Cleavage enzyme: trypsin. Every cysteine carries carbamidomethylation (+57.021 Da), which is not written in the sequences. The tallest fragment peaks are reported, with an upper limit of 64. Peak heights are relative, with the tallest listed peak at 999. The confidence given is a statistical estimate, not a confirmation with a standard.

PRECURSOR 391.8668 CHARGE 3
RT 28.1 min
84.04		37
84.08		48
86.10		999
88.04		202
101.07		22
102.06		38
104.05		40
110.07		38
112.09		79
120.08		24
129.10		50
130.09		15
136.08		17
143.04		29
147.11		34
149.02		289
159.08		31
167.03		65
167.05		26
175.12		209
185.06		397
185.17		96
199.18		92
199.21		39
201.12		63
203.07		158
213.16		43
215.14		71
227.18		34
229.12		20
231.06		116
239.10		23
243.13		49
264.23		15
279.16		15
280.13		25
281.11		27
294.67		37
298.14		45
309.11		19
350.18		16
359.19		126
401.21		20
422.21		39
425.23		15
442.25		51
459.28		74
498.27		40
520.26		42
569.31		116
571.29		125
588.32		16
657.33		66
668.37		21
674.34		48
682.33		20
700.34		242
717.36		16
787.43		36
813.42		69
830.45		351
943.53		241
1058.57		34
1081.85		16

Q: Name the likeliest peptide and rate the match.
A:
- DDLLEEQRR: very strong

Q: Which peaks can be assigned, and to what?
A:
* 84.04 = imm E-H2O
* 86.10 = imm L/I
* 88.04 = a1
* 101.07 = imm Q
* 102.06 = imm E
* 112.09 = imm R-NH3
* 175.12 = y1
* 199.18 = int LL-CO
* 201.12 = int DL-CO
* 203.07 = a2
* 215.14 = int LE-CO
* 227.18 = int LL
* 229.12 = int DL
* 231.06 = b2
* 243.13 = int LE
* 294.67 = y4^2
* 350.18 = y5-H2O^2
* 359.19 = y5^2
* 442.25 = y3-NH3
* 459.28 = y3
* 571.29 = y4-NH3
* 588.32 = y4
* 700.34 = y5-NH3
* 717.36 = y5
* 813.42 = y6-NH3
* 830.45 = y6
* 943.53 = y7
* 1058.57 = y8
Looks chimeric with: IVAPPER [z=2] - b2 213.16, y3 401.21, y4 498.27, y5 569.31, y6 668.37